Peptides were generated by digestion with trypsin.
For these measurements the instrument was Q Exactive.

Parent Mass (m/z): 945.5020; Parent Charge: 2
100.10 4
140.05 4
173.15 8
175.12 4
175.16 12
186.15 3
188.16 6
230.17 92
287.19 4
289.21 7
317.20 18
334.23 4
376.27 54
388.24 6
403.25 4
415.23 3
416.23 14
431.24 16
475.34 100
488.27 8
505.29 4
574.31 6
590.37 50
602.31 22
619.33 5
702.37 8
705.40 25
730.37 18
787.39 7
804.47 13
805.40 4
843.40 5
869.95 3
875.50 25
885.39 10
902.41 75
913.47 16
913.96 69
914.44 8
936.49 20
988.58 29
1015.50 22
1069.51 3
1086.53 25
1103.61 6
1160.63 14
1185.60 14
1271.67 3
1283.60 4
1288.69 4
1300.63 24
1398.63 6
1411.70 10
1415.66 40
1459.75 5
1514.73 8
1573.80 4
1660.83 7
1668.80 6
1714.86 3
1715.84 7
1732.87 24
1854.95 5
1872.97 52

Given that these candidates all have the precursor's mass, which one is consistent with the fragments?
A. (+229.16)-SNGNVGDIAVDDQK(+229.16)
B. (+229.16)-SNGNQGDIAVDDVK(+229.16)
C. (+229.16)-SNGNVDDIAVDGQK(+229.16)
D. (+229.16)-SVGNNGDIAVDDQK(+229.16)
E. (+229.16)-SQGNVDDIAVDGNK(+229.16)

Choice B ((+229.16)-SNGNQGDIAVDDVK(+229.16)). Matches among the b and y ions: 10 for A, 25 for B, 9 for C, 5 for D and 4 for E.

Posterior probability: 0.99
Peak identities: 230.17 is tag ion, 289.21 is a1, 317.20 is b1, 376.27 is y1, 403.25 is a2, 431.24 is b2, 475.34 is y2, 488.27 is b3, 574.31 is a4, 590.37 is y3, 602.31 is b4, 702.37 is a5, 705.40 is y4, 730.37 is b5, 787.39 is b6, 804.47 is y5, 875.50 is y6, 885.39 is b7-NH3, 902.41 is b7, 936.49 is parent-H2O²⁺, 988.58 is y7, 1015.50 is b8, 1069.51 is b9-NH3, 1086.53 is b9, 1103.61 is y8, 1160.63 is y9, 1185.60 is b10, 1271.67 is y10-NH3, 1283.60 is b11-NH3, 1288.69 is y10, 1300.63 is b11, 1398.63 is b12-NH3, 1415.66 is b12, 1459.75 is y12, 1514.73 is b13, 1573.80 is y13